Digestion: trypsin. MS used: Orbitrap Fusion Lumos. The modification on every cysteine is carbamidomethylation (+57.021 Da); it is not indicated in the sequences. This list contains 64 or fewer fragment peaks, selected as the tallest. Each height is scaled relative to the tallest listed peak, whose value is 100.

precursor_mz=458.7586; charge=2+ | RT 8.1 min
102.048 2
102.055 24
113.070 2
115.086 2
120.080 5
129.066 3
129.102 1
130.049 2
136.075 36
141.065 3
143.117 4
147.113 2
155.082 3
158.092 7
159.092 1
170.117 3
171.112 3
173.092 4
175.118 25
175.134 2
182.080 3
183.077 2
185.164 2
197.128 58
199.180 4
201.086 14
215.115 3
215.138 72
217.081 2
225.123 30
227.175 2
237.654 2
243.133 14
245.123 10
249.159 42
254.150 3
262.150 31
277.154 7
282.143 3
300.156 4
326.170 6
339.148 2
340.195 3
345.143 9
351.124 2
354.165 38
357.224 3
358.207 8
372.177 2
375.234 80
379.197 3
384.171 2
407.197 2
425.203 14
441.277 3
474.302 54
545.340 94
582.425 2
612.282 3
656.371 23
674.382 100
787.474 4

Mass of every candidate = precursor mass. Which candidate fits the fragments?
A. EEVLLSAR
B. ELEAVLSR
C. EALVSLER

Option B. For the b and y ions, the match counts are 2 for A, 9 for B and 3 for C.

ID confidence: near certain
Fragment assignments: 674.382 (y6), 545.340 (y5), 375.234 (y3), 215.138 (a2), 474.302 (y4), 354.165 (b3-H2O), 262.150 (y2), 225.123 (b2-H2O), 175.118 (y1), 102.055 (a1), 656.371 (y6-H2O), 201.086 (EA internal), 243.133 (b2), 425.203 (b4-H2O), 245.123 (y2-NH3), 358.207 (y3-NH3), 158.092 (y1-NH3), 143.117 (AV-CO internal), 173.092 (EA-CO internal), 300.156 (EAV internal), 357.224 (y3-H2O), 171.112 (AV internal), 282.143 (EAV-H2O internal), 237.654 (y4^2+), 372.177 (b3), 183.077 (EA-H2O internal)